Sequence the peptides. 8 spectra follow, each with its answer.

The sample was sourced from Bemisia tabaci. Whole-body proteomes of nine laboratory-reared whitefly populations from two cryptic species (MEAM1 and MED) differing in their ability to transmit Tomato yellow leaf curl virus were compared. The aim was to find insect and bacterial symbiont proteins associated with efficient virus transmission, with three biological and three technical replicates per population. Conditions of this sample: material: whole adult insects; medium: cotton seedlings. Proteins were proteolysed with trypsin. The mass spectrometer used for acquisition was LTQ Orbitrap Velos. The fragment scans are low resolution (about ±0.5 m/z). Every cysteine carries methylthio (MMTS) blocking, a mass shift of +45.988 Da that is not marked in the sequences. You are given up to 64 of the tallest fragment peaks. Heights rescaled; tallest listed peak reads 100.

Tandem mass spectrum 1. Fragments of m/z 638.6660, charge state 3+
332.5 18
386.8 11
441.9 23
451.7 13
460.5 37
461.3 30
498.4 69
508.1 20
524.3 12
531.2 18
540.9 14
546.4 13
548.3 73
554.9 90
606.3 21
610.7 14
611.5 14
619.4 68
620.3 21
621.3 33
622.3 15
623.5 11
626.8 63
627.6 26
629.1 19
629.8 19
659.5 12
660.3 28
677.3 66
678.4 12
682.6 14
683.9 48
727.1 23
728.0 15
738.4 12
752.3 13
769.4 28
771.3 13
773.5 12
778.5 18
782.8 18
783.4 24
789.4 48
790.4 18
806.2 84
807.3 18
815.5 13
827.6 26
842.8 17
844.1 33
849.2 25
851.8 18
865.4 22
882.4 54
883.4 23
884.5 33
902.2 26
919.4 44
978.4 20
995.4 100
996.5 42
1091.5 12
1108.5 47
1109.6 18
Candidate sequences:
  LNINGQELLIEESEANK	confident, 99%
Formula: C81H136N22O31 | Source protein: RRM domain-containing protein (BEMITA_LOCUS11264, A0A9P0F7E3) | Taxon: Bemisia tabaci | Precursor neutral mass: 1912.976 Da | Residues whose order the peaks leave open: L1-N2, I3-E7, S13-A15
Labelled peaks: 548.3: y(5), 677.3: y(6), 806.2: y(7), 919.4: y(8), 460.5: y(8)^2, 844.1: y(15)^2, 769.4: b(7), 882.4: b(8), 441.9: b(8)^2, 995.4: b(9), 498.4: b(9)^2, 1108.5: b(10), 554.9: b(10)^2, 619.4: b(11)^2, 683.9: b(12)^2, 827.6: b(15)^2, 884.5: b(16)^2, 531.2: y(5)-NH3, 660.3: y(6)-NH3, 752.3: b(7)-NH3, 678.4: y(6) 13C, 807.3: y(7) 13C, 883.4: b(8) 13C, 996.5: b(9) 13C, 1109.6: b(10) 13C

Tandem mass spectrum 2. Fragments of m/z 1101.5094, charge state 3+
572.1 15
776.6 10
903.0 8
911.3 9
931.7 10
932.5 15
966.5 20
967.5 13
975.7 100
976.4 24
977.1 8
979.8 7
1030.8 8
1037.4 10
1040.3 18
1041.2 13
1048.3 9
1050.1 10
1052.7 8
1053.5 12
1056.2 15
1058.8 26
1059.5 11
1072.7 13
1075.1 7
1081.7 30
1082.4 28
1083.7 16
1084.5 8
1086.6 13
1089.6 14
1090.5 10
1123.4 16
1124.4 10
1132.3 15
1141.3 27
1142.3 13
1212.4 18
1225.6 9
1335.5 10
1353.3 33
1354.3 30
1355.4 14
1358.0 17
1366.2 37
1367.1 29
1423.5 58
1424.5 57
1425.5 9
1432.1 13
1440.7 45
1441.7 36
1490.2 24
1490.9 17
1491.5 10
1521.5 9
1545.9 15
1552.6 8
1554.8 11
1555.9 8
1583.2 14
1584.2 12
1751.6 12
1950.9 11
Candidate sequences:
  HGEVCPANWTPDSPTIKPNPEASKEYFNK	probable, 90%
Formula: C146H216N38O46S2 | Source protein: thioredoxin-dependent peroxiredoxin (BEMITA_LOCUS7083, A0A9P0ADA1) | Taxon: Bemisia tabaci | Precursor neutral mass: 3301.506 Da | Residues whose order the peaks leave open: P6-W9, P11-D12, S13-I16, P18-N19, P20-F27
Labelled peaks: 1212.4: y(10), 1423.5: y(12), 975.7: y(17)^2, 1081.7: y(19)^2, 1132.3: y(20)^2, 1366.2: y(24)^2, 1440.7: y(25)^2, 1490.2: y(26)^2, 1554.8: y(27)^2, 1583.2: y(28)^2, 572.1: b(5), 1040.3: b(9), 1141.3: b(10), 1353.3: b(12), 1751.6: b(16), 1521.5: b(27)^2, 1052.7: b(28)^3, 966.5: y(17)-H2O^2, 1030.8: y(27)-H2O^3, 1335.5: b(12)-H2O, 979.8: b(18)-H2O^2, 911.3: y(24)^3 or b(25)^3, 1041.2: b(9) 13C, 1142.3: b(10) 13C, 1354.3: b(12) 13C, 1424.5: y(12) 13C

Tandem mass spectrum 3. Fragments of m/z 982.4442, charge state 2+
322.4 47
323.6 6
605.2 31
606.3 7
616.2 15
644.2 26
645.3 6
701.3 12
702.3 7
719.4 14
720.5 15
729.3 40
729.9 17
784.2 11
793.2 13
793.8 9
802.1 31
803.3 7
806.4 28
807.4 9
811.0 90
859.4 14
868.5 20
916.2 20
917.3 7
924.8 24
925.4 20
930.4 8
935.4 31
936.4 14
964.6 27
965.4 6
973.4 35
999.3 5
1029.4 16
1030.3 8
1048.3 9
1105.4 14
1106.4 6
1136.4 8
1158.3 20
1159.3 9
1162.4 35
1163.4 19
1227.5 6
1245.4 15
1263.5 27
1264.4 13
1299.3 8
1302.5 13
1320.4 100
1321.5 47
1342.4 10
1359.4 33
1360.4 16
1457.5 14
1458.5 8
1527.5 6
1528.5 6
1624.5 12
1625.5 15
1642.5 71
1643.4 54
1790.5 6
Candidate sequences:
  DIDYHGTGGIESNPADFR	confident, 99%
Formula: C84H122N24O31 | Source protein: Small ribosomal subunit protein uS10 (BEMITA_LOCUS6754, A0A9P0F4I9) | Taxon: Bemisia tabaci | Precursor neutral mass: 1962.874 Da | Residues whose order the peaks leave open: P14-A15, F17-R18
Labelled peaks: 605.2: y(5), 719.4: y(6), 806.4: y(7), 935.4: y(8), 1048.3: y(9), 1105.4: y(10), 1162.4: y(11), 1263.5: y(12), 1320.4: y(13), 1457.5: y(14), 729.3: y(14)^2, 811.0: y(15)^2, 868.5: y(16)^2, 924.8: y(17)^2, 644.2: b(5), 701.3: b(6), 802.1: b(7), 859.4: b(8), 916.2: b(9), 1029.4: b(10), 1158.3: b(11), 1245.4: b(12), 1359.4: b(13), 1527.5: b(15), 1642.5: b(16), 1302.5: y(13)-H2O, 784.2: b(7)-H2O, 1227.5: b(12)-H2O, 1342.4: b(13)-NH3, 1624.5: b(16)-H2O, 1625.5: b(16)-NH3, 616.2: a(5), 973.4: p-H2O^2, 606.3: y(5) 13C, 645.3: b(5) 13C, 803.3: b(7) 13C, 807.4: y(7) 13C, 936.4: y(8) 13C, 1106.4: y(10) 13C, 1159.3: b(11) 13C, 1163.4: y(11) 13C, 1264.4: y(12) 13C, 1321.5: y(13) 13C, 1360.4: b(13) 13C, 1458.5: y(14) 13C, 1528.5: b(15) 13C, 1643.4: b(16) 13C

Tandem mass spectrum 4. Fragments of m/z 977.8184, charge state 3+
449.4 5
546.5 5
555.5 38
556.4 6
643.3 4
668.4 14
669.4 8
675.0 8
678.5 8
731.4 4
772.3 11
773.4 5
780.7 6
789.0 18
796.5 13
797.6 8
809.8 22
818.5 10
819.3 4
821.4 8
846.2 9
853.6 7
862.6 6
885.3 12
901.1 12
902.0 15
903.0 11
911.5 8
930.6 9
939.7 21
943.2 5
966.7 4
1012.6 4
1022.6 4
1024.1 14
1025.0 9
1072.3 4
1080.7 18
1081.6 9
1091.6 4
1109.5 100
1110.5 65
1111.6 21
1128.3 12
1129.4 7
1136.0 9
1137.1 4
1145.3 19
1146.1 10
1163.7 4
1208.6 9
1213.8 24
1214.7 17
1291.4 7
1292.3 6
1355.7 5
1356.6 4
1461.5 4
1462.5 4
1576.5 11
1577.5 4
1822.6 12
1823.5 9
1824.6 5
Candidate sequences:
  DDFQHELNEYGLDFVPTDKPVILAR	confident, 99%
Formula: C133H199N33O42 | Source protein: Protein disulfide-isomerase (BEMITA_LOCUS10188, A0A9P0F4F9) | Taxon: Bemisia tabaci | Precursor neutral mass: 2930.433 Da | Residues whose order the peaks leave open: F3-Q4, N8-E9, P20-R25
Labelled peaks: 668.4: y(6), 796.5: y(7), 911.5: y(8), 1012.6: y(9), 1109.5: y(10), 555.5: y(10)^2, 1208.6: y(11), 1355.7: y(12), 678.5: y(12)^2, 1024.1: y(18)^2, 1080.7: y(19)^2, 1145.3: y(20)^2, 1213.8: y(21)^2, 809.8: y(21)^3, 901.1: y(23)^3, 939.7: y(24)^3, 643.3: b(5), 772.3: b(6), 885.3: b(7), 1128.3: b(9), 1291.4: b(10), 675.0: b(11)^2, 1461.5: b(12), 731.4: b(12)^2, 1576.5: b(13), 789.0: b(13)^2, 862.6: b(14)^2, 1822.6: b(15), 1091.6: y(10)-H2O, 1136.0: y(20)-H2O^2, 669.4: y(6) 13C, 773.4: b(6) 13C, 797.6: y(7) 13C, 1110.5: y(10) 13C, 1129.4: b(9) 13C, 1292.3: b(10) 13C, 1356.6: y(12) 13C, 1462.5: b(12) 13C, 1577.5: b(13) 13C, 1823.5: b(15) 13C

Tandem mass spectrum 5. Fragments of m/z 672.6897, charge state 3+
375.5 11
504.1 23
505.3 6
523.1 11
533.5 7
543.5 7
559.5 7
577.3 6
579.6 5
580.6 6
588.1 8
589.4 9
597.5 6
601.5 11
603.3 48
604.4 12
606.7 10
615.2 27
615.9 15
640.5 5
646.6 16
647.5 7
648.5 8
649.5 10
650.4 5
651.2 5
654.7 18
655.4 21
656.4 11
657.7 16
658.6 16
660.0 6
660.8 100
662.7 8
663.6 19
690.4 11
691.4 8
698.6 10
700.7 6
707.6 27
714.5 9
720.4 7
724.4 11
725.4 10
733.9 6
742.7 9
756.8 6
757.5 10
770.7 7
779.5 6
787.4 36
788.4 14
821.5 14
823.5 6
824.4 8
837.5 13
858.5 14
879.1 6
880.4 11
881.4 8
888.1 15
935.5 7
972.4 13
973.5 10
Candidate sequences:
  IQKYPTAELNALAVEAER	probable, 90%
Formula: C89H146N24O29 | Source protein: Myosin tail domain-containing protein (BEMITA_LOCUS10627, A0A9P0ADE7) | Taxon: Bemisia tabaci | Precursor neutral mass: 2015.047 Da | Residues whose order the peaks leave open: I1-Q2, K3-Y4, P5-E8, L12-A13, A16-R18
Labelled peaks: 504.1: y(4), 603.3: y(5), 787.4: y(7), 858.5: y(8), 972.4: y(9), 543.5: y(10)^2, 742.7: y(14)^2, 888.1: y(16)^2, 533.5: b(4), 523.1: b(9)^2, 707.6: b(13)^2, 821.5: b(15)^2, 505.3: y(4) 13C, 604.4: y(5) 13C, 788.4: y(7) 13C, 973.5: y(9) 13C

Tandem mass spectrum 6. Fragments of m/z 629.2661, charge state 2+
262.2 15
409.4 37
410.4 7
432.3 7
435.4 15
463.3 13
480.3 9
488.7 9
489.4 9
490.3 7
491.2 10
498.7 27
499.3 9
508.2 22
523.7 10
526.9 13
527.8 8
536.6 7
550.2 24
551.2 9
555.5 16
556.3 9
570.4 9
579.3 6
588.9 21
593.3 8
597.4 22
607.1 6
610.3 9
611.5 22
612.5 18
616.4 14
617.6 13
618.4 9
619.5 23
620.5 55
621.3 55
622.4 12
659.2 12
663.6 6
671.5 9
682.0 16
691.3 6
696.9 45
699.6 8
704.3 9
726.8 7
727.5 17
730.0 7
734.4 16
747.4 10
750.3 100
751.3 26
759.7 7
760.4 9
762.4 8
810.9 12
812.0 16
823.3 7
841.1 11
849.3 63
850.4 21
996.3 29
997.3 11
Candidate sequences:
  FNM[+15.9949]VEADMER	confident, 99%
Formula: C51H80N14O19S2 | Source protein: Tropomyosin (BEMITA_LOCUS3840, A0A9P0CE00) | Taxon: Bemisia tabaci | Precursor neutral mass: 1256.518 Da | Residues whose order the peaks leave open: F1-N2, M8-R10
Labelled peaks: 435.4: y(3), 550.2: y(4), 621.3: y(5), 750.3: y(6), 849.3: y(7), 996.3: y(8), 498.7: y(8)^2, 262.2: b(2), 409.4: b(3), 508.2: b(4), 823.3: b(7), 491.2: b(4)-NH3, 691.3: b(6)-NH3, 480.3: a(4), 620.5: p-H2O^2, 410.4: b(3) 13C, 551.2: y(4) 13C, 622.4: y(5) 13C, 751.3: y(6) 13C, 850.4: y(7) 13C, 997.3: y(8) 13C

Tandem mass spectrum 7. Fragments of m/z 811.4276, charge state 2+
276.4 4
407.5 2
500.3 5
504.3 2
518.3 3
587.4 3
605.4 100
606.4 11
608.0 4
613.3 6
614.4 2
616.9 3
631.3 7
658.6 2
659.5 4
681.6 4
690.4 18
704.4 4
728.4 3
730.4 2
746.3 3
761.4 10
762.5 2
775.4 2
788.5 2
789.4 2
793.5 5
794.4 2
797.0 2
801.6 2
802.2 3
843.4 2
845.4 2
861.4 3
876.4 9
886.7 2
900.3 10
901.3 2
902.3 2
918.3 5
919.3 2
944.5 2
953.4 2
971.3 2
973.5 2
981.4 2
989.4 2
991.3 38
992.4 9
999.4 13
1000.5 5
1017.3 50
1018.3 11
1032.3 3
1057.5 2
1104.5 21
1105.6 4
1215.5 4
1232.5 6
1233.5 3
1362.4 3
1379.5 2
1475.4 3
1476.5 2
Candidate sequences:
  EIFQLDDGVPTFLK	confident, 99%
Formula: C76H116N16O23 | Source protein: Uncharacterized protein (BEMITA_LOCUS7049, A0A9P0F433) | Taxon: Bemisia tabaci | Precursor neutral mass: 1620.841 Da | Residues whose order the peaks leave open: E1-I2, P10-K14
Labelled peaks: 605.4: y(5), 704.4: y(6), 761.4: y(7), 876.4: y(8), 991.3: y(9), 1104.5: y(10), 1232.5: y(11), 616.9: y(11)^2, 690.4: y(12)^2, 518.3: b(4), 631.3: b(5), 746.3: b(6), 861.4: b(7), 918.3: b(8), 1017.3: b(9), 587.4: y(5)-H2O, 973.5: y(9)-H2O, 500.3: b(4)-H2O, 613.3: b(5)-H2O, 728.4: b(6)-H2O, 843.4: b(7)-H2O, 900.3: b(8)-H2O, 999.4: b(9)-H2O, 989.4: a(9), 606.4: y(5) 13C, 762.5: y(7) 13C, 919.3: b(8) 13C, 992.4: y(9) 13C, 1018.3: b(9) 13C, 1105.6: y(10) 13C, 1233.5: y(11) 13C

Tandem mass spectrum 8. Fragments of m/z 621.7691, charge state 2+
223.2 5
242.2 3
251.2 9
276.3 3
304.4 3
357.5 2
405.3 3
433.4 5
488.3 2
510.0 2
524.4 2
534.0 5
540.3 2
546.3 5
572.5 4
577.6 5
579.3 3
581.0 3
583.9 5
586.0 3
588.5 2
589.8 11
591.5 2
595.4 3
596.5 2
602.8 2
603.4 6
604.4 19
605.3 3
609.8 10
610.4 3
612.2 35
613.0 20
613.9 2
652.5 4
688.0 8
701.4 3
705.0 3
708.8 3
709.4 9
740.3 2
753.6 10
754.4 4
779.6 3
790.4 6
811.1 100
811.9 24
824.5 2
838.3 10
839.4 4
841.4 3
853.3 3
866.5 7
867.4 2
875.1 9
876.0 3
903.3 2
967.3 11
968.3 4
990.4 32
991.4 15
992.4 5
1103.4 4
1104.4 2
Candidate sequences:
  M[+15.9949]QEEYLEER	probable, 90%
Formula: C51H79N13O21S | Source protein: COX assembly mitochondrial protein (BEMITA_LOCUS8309, A0A9P0AEF4) | Taxon: Bemisia tabaci | Precursor neutral mass: 1241.524 Da | Residues whose order the peaks leave open: M1-Q2, L6-R9
Labelled peaks: 546.3: y(4), 709.4: y(5), 838.3: y(6), 967.3: y(7), 405.3: b(3), 839.4: y(6) 13C, 968.3: y(7) 13C